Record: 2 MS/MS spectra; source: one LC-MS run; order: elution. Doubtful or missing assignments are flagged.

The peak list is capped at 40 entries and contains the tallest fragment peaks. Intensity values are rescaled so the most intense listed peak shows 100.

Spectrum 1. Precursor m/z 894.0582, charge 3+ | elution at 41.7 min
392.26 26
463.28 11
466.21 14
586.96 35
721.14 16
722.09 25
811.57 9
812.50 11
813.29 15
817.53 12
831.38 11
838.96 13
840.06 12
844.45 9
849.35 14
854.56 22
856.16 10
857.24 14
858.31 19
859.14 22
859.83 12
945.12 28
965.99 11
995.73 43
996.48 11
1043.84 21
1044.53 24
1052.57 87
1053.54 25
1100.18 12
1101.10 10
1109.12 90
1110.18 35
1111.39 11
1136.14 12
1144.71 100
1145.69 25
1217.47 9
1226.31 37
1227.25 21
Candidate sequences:
* NNYALNTTATY[+79.9663]AEPY[+79.9663]RPIQYR as its M+1 isotope: likely
* NNYALNTTATY[+79.9663]AEPYRPIQY[+79.9663]R as its M+1 isotope: unlikely
From protein: Plakophilin-4 (PKP4, Q99569)
Explained peaks for the leading candidate:
392.26	b3
463.28	b4
466.21	y3
586.96	y8++
859.14	y12++
945.12	y14++
995.73	y15++
1052.57	y16++
1100.18	y17-H2O++
1109.12	y17++
1144.71	y18++
1226.31	y19++

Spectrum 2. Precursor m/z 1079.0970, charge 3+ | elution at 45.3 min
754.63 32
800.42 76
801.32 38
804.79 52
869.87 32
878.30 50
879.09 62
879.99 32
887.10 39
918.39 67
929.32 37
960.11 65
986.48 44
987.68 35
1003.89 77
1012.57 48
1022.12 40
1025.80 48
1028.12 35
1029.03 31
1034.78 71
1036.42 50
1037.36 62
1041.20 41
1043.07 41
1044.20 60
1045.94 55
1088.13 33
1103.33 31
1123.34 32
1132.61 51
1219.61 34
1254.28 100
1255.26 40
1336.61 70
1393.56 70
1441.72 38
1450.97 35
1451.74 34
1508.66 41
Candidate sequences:
* GYNDDYY[+79.9663]EESYFTTRTYGEPESAGPSR as its M+1 isotope: likely
* GYN[+0.9840]DDYY[+79.9663]EESYFTTRTYGEPESAGPSR: unlikely
* GYNDDY[+79.9663]YEESYFTTRTYGEPESAGPSR as its M+1 isotope: unlikely
From protein: Emerin (EMD, P50402)
Explained peaks for the leading candidate:
754.63	y14++
800.42	y8
801.32	y8 isotope
804.79	y15++
878.30	y16++
929.32	y9
960.11	y17++
986.48	y10
1003.89	y18++
1132.61	y20++
1254.28	y21++
1393.56	y23++
1450.97	y24++

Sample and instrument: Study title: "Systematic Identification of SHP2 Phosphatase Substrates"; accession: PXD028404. This one is from Homo sapiens. Sample details: strain: HEK293 SHP2 knockout; material: cells; genotype: SHP2 C459S/D425A substrate-trapping mutant. Proteins were subjected to digestion with trypsin. Fragment spectra were generated by CID and measured on LTQ Orbitrap Velos. Low-resolution MS/MS; allow 0.5 m/z on fragment masses.